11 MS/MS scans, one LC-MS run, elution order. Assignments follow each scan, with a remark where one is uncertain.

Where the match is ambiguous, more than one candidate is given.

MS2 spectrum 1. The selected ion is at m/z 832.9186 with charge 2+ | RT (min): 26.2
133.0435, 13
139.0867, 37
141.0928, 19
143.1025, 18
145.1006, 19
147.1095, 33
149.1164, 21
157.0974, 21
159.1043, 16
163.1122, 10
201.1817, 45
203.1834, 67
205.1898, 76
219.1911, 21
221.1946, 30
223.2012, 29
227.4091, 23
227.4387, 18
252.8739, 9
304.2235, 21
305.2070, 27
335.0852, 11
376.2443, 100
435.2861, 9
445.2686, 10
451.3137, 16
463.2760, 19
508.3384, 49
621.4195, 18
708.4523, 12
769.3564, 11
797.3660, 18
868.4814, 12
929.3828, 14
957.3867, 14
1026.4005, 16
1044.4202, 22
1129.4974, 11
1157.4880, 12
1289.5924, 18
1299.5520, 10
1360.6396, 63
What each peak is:
376.2443,b1+
508.3384,y2+
1044.4202,b6+
463.2760,b2+
797.3660,b4+
621.4195,y3+
1289.5924,y8+
451.3137,y1+
1026.4005,b6-H2O+
957.3867,b5+
133.0435,imm. C(cam)
708.4523,y4+
868.4814,y5+
1157.4880,b7+
1129.4974,a7+
769.3564,a4+
445.2686,b2-H2O+
435.2861,a2+
Best match: (itraq8)-ASC(pam)C(cam)C(cam)SLGK(itraq8)
How sure: 0.90

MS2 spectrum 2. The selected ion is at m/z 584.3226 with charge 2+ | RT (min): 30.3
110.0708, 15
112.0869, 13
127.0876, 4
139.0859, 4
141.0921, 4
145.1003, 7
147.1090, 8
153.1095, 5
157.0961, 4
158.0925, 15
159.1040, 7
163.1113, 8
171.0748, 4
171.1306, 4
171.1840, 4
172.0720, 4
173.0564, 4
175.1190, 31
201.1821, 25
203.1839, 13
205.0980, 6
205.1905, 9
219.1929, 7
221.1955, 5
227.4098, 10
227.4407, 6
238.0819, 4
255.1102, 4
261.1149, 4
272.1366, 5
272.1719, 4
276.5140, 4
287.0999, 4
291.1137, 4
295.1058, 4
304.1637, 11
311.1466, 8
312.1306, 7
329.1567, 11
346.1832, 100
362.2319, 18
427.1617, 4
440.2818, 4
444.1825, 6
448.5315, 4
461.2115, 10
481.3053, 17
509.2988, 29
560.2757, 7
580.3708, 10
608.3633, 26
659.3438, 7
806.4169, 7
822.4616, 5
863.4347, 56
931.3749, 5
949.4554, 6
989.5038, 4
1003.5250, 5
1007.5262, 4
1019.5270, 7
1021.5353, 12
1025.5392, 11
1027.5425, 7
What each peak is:
346.1832,y3+
175.1190,y1+
509.2988,b2+
608.3633,b3+
362.2319,b1+
481.3053,a2+
158.0925,y1-NH3+
112.0869,imm. R-NH3
329.1567,y3-NH3+
461.2115,y4+
580.3708,a3+
659.3438,y6+
560.2757,y5+
806.4169,y7+
444.1825,y4-NH3+
272.1366,y2-NH3+
822.4616,b5+
173.0564,int(N(deam)G)
172.0720,int(GN)
Best match: (itraq8)-GFVVN(deam)GNR
How sure: 0.99

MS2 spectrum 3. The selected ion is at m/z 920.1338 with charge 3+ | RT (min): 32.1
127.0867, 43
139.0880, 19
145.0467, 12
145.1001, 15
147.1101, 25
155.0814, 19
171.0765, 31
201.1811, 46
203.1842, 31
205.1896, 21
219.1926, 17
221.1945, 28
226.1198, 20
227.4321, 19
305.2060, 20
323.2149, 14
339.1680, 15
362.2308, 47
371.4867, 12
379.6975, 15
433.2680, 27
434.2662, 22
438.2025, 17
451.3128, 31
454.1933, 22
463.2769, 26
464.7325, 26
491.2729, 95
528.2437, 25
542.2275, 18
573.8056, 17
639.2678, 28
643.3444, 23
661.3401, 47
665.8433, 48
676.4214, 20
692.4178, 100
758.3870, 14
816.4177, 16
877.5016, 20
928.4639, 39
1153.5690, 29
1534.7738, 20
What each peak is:
692.4178,y4+
491.2729,b2+
665.8433,y11++
362.2308,b1+
661.3401,b4+
127.0867,int(GP-CO)
928.4639,b7+
451.3128,y1+
171.0765,int(P(ox)G)
1153.5690,b10+
463.2769,a2+
877.5016,y6+
155.0814,int(GP)
758.3870,b5+
Best match: (itraq8)-GEP(ox)GPP(ox)GPAGFAGPP(ox)GADGQP(ox)GAK(itraq8)
How sure: 0.35

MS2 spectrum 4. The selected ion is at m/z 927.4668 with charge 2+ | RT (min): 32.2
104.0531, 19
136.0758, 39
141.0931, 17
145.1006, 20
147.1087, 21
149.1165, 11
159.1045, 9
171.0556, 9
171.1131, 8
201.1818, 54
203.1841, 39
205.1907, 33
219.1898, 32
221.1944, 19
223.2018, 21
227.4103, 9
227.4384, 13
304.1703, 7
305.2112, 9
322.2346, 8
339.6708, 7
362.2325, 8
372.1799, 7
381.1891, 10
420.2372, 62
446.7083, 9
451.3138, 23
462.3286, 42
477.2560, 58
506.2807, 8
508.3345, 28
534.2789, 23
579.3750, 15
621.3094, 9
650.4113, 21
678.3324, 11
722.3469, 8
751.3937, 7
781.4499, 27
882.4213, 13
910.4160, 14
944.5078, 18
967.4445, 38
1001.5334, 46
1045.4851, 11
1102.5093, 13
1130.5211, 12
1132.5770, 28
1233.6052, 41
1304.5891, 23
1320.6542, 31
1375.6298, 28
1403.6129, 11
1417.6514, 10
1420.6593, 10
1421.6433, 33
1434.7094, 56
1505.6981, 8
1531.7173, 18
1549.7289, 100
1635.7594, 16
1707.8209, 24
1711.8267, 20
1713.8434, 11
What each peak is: no assignments
Best match: no reliable match

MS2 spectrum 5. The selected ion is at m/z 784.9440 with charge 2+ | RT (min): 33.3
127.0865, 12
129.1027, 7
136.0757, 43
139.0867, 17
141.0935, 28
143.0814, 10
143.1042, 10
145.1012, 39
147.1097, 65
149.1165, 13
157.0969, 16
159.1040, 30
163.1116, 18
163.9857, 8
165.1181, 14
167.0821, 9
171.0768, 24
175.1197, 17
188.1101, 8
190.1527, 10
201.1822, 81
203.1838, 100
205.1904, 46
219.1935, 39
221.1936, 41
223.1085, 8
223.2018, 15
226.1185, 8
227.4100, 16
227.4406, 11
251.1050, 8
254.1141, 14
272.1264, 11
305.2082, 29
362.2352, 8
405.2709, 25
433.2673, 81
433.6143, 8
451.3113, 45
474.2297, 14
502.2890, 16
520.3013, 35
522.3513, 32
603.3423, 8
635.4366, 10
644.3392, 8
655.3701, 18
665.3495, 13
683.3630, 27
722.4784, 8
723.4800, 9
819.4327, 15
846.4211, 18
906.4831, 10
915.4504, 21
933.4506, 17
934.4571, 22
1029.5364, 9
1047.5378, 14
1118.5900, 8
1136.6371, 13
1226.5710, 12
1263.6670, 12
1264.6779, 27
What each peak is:
433.2673,b1+
451.3113,y1+
136.0757,imm. Y
520.3013,b2+
522.3513,y2+
305.2082,tag ion
683.3630,b3+
405.2709,a1+
934.4571,b5+ 13C
915.4504,b5-H2O+
846.4211,b4+
655.3701,a3+
933.4506,b5+
502.2890,b2-H2O+
665.3495,b3-H2O+
635.4366,y3+
723.4800,y4+ 13C
1118.5900,y7-NH3+
722.4784,y4+
Best match: (itraq8)-QSYYSIAK(itraq8) selected as M+1
How sure: 0.99

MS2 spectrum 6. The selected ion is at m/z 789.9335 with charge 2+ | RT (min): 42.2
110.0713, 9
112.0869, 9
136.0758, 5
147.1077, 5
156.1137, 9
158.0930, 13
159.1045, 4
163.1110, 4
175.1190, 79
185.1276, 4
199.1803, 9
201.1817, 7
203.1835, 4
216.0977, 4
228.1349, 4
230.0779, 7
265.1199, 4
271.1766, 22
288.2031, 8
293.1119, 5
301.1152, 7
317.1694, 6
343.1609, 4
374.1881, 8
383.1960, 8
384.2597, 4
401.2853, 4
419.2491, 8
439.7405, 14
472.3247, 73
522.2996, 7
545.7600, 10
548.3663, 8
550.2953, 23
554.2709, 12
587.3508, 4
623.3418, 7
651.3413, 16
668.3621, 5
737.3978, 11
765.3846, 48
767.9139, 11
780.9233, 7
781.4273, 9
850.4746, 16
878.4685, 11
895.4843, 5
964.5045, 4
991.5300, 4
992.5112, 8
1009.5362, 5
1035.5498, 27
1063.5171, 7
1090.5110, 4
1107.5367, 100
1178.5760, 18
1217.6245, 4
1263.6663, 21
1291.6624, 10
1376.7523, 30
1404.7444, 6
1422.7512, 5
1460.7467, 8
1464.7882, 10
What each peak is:
1107.5367,b7+
175.1190,y1+
472.3247,y4+
765.3846,b4+
1376.7523,a10+
550.2953,b2+
271.1766,y2-NH3+
1263.6663,a9+
1178.5760,b8+
850.4746,a5+
651.3413,b3+
158.0930,y1-NH3+
878.4685,b5+
1291.6624,b9+
112.0869,imm. R-NH3
781.4273,p-NH3++
288.2031,y2+
992.5112,b6+
623.3418,a3+
301.1152,int(NDA)
780.9233,p-H2O++
522.2996,a2+
230.0779,int(ND)
1404.7444,b10+
401.2853,y3+
587.3508,y5+
1090.5110,b7-NH3+
185.1276,int(AL)
384.2597,y3-NH3+
216.0977,int(TN)
1217.6245,y10+
228.1349,int(NI)
343.1609,int(IND)
Best match: (itraq8)-GM(cam)TNINDALLR
How sure: 0.70

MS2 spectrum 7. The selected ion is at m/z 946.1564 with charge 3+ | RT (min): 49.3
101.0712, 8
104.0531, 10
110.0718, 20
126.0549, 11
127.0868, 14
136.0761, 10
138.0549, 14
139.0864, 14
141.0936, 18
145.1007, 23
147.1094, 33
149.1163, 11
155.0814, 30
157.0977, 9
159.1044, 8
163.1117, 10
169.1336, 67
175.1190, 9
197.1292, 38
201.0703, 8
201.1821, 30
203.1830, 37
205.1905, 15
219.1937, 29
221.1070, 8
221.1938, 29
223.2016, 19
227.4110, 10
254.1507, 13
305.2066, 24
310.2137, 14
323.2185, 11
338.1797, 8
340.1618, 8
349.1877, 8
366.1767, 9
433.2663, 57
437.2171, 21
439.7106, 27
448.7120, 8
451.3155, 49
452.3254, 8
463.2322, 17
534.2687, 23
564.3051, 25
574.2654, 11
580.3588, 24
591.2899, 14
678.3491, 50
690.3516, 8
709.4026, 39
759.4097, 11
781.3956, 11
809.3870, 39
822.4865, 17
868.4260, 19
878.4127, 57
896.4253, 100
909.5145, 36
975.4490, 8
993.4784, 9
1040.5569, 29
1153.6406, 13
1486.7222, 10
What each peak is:
896.4253,b5+
169.1336,int(PV-CO)
433.2663,b1+
878.4127,b5-H2O+
678.3491,b3+
451.3155,y1+
809.3870,b4+
709.4026,y3+
197.1292,int(PV)
909.5145,y5+
155.0814,int(PG)
1040.5569,y6+
564.3051,b2+
580.3588,y2+
534.2687,int(PPPGNA)
868.4260,a5+
463.2322,int(PPPGN)
822.4865,y4+
127.0868,int(PG-CO)
310.2137,int(PVI)
1153.6406,y7+
254.1507,int(GPV)
781.3956,a4+
1486.7222,b12+
104.0531,imm. M
366.1767,int(PPGN)
993.4784,b6+
101.0712,imm. Q
349.1877,int(PPPG)
340.1618,int(PGNA)
Best match: (itraq8)-QMNMSPPPGNAGPVIMSIEEK(itraq8) selected as M+1
How sure: 0.95
Other possibilities: (itraq8)-QMNMSPPPGN(deam)AGPVIMSIEEK(itraq8), probability 0.05

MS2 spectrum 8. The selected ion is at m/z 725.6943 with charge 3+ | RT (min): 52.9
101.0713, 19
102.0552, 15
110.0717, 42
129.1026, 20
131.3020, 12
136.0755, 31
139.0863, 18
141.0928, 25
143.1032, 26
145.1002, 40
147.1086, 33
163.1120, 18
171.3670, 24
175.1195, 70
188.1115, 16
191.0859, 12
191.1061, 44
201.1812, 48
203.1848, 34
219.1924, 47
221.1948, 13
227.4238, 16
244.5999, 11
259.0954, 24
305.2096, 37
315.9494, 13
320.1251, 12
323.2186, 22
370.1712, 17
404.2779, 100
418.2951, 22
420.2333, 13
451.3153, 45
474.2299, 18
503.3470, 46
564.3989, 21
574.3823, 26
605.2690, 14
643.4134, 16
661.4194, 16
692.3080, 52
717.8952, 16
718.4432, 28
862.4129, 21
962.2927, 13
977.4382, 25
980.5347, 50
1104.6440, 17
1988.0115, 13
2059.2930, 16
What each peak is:
404.2779,b1+
175.1195,y1+
692.3080,y6+
980.5347,b7+
503.3470,b2+
718.4432,b5+
574.3823,b3+
977.4382,y9+
862.4129,y8+
474.2299,y4+
370.1712,y3-NH3+
661.4194,b4+
643.4134,b4-H2O+
605.2690,y5+
320.1251,int(GFD)
Best match: (itraq8)-VVASGFDFAN(deam)GISMSPDR
How sure: 0.90

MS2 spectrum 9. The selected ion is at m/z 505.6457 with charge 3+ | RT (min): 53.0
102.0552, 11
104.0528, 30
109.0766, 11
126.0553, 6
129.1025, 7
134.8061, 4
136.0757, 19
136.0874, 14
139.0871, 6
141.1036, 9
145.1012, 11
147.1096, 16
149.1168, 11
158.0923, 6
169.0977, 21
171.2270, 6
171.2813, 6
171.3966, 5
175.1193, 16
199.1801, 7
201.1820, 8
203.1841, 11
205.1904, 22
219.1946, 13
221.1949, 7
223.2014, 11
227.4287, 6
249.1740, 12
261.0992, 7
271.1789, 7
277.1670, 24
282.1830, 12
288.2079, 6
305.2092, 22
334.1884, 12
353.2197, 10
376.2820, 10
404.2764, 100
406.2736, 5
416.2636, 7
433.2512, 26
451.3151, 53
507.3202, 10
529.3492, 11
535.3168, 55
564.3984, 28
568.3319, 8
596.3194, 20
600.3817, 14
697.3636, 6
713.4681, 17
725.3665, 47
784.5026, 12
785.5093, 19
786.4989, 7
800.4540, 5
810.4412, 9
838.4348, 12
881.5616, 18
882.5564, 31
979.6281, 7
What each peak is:
404.2764,b1+
535.3168,b2+
104.0528,imm. M
785.5093,y7+ 13C
881.5616,y8+
713.4681,y6+
175.1193,y1+
600.3817,y5+
784.5026,y7+
282.1830,int(PAL)
529.3492,y4+
376.2820,a1+
353.2197,int(PALA)
507.3202,a2+
271.1789,y2-NH3+
416.2636,y3+
288.2079,y2+
158.0923,y1-NH3+
800.4540,b5+
Best match: (itraq8)-VMPPALALQLR selected as M+2
How sure: 0.99

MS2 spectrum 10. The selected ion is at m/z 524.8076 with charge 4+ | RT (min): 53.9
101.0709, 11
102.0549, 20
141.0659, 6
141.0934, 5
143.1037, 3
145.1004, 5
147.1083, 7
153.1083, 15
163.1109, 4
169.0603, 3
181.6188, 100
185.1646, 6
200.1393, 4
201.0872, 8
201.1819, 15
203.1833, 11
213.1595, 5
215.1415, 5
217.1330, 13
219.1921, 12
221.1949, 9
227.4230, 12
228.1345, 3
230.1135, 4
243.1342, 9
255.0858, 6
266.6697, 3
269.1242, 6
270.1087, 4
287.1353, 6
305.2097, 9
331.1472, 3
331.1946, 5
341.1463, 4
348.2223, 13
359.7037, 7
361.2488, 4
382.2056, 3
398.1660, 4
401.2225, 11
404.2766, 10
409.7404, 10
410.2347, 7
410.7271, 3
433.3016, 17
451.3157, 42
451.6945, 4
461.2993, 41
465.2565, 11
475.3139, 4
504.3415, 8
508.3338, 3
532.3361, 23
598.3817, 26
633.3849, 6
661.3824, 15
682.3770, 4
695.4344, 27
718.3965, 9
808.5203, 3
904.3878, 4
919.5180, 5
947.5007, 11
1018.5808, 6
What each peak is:
451.3157,y1+
695.4344,y3+
598.3817,y2+
102.0549,imm. E
433.3016,y1-H2O+
661.3824,b3+
348.2223,y3++
101.0709,imm. Q
947.5007,b6+
404.2766,b1+
718.3965,b4+
305.2097,tag ion
633.3849,a3+
287.1353,int(GTQ)
269.1242,int(GTQ-H2O)
475.3139,b2+
808.5203,y4+
Best match: (itraq8)-VAE(cam)GTQVLELPFK(itraq8)
How sure: 0.45

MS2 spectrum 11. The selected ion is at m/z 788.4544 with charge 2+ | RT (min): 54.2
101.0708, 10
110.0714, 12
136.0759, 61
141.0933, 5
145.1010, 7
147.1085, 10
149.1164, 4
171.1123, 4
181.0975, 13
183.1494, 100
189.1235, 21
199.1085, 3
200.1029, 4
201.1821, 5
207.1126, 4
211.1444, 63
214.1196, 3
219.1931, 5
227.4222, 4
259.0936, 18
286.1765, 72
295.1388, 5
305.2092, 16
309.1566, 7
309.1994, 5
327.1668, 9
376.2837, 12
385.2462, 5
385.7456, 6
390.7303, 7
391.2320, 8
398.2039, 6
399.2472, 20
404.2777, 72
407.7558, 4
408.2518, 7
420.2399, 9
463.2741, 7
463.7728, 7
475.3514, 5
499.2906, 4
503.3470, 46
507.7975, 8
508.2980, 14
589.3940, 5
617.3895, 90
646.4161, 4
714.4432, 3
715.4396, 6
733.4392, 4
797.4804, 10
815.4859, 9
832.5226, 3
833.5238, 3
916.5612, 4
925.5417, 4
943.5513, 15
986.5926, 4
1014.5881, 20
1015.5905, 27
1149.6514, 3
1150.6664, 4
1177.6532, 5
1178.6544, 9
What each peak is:
183.1494,int(LP-CO)
617.3895,b3+
286.1765,y3+
404.2777,b1+
211.1444,int(LP)
136.0759,imm. Y
503.3470,b2+
189.1235,y2+
1014.5881,b7+
943.5513,b6+
181.0975,int(PT-H2O)
376.2837,a1+
101.0708,imm. Q
797.4804,b5-H2O+
327.1668,int(PTQ)
815.4859,b5+
309.1566,int(PTQ-H2O)
398.2039,int(PTQA)
1177.6532,b8+
475.3514,a2+
589.3940,a3+
925.5417,b6-H2O+
200.1029,int(QA)
986.5926,a7+
171.1123,y2-H2O+
714.4432,b4+
199.1085,int(PT)
214.1196,int(VN)
1149.6514,a8+
Best match: (itraq8)-VVNPTQAYLPLG
How sure: 0.99

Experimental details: Sample origin: Capra hircus. Sample details: strain: Anhui white goat; material: ovary; itraq mix: prepubertal and pubertal ovaries. Protein cleavage by trypsin. Tandem mass spectra were obtained on Q Exactive HF.